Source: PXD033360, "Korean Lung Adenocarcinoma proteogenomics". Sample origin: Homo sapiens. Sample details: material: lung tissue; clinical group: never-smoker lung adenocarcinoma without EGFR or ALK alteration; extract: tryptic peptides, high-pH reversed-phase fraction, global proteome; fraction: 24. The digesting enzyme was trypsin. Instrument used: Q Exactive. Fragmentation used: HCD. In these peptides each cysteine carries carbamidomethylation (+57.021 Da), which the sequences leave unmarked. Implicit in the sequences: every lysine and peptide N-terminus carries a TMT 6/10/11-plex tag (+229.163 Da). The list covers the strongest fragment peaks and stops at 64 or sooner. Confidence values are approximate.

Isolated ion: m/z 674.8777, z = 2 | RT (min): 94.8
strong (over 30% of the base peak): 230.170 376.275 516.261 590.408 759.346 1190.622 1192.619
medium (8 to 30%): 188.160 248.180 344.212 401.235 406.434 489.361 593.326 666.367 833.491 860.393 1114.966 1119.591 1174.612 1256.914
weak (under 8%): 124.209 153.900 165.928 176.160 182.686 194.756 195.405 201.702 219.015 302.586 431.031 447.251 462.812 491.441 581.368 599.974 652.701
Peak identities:
* 376.275 = y1 +K
* 489.361 = y2 +L
* 590.408 = y3 +T
* 833.491 = y5 +QD
* 344.212 = b1 +N
* 401.235 = b2 +G
* 516.261 = b3 +D
* 759.346 = b5 +QD
* 860.393 = b6 +T
* 666.367 = p-NH3++
* 230.170 = tag ion
Peptide: NGDQDTLK, almost certain
Elemental formula: C51[13C]8H99N13[15N]2O20 | Monoisotopic mass: 1347.7400 Da | Backbone bonds with an ion: 6 of 7 | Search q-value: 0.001 | Source protein: Tumor necrosis factor receptor superfamily member 11B (TNFRSF11B, O00300) | Protein's organism: Homo sapiens